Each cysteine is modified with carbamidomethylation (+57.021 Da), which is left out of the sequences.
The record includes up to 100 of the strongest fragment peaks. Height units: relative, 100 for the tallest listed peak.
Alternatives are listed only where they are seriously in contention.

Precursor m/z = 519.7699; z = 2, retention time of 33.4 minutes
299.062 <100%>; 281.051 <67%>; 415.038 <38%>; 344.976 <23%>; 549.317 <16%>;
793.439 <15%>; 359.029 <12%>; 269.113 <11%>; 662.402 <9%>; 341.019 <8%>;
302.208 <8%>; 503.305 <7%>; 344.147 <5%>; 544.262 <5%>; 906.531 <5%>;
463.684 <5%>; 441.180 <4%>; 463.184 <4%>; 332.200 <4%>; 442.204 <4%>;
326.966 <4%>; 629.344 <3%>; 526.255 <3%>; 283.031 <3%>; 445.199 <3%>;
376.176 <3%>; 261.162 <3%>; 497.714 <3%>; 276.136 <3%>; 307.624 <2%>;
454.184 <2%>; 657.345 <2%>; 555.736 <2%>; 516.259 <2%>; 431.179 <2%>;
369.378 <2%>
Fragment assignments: 269.113 y2 +SY, 445.199 b4, 544.262 b5 +V, 657.345 b6 +I, 526.255 b5-18
Peptide call: SLDEVILSY
P(correct): 80%
Measured neutral mass: 1037.525 Da

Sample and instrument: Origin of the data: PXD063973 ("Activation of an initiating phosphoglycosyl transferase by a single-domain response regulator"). Origin (species): Myxococcus xanthus DK 1622. Experimental condition: strain: DK1622 background; material: cells. Peptides were produced with trypsin as the protease. Data were collected with HCD fragmentation on Orbitrap Exploris 480.